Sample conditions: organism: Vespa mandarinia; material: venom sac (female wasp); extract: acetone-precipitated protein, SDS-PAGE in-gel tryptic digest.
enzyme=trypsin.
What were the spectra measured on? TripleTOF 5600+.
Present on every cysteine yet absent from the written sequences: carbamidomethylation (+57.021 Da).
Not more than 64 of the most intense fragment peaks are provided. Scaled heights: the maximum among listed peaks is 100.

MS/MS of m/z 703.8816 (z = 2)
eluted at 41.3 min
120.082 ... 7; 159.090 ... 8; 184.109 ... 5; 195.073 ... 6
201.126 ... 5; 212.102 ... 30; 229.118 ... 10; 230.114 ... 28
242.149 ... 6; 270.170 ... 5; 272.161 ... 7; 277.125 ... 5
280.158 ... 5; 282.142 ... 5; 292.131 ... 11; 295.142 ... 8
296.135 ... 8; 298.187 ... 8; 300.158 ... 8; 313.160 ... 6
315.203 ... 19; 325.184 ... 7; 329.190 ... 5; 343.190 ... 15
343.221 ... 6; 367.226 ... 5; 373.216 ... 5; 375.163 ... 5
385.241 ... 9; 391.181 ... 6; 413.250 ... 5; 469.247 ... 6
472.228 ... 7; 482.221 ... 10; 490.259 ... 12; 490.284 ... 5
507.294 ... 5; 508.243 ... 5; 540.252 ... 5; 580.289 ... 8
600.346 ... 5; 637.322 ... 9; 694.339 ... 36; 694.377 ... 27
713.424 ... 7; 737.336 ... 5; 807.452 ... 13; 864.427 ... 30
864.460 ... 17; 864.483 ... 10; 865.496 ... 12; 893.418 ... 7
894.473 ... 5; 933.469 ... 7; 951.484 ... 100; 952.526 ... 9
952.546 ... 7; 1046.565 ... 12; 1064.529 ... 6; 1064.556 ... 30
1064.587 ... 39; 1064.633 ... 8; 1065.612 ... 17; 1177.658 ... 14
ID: ASAILSGLGFSVER, probability 0.99
Mods: none | Theoretical neutral mass: 1405.7565 Da | Error: -5.6 ppm | Cleavages seen: 8 of 13 | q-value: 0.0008 | Residues whose order the peaks leave open: A1-A3, S11-R14
Matched peaks: 490.259 y4 | 637.322 y5 | 694.339 y6 | 864.460 y8 | 951.484 y9 | 1064.587 y10 | 1177.658 y11 | 230.114 b3 | 600.346 b7 | 713.424 b8 | 933.469 y9-H2O | 1046.565 y10-H2O | 212.102 b3-H2O | 325.184 b4-H2O | 229.118 int. VE | 272.161 int. SAI | 292.131 int. GFS | 120.082 imm. F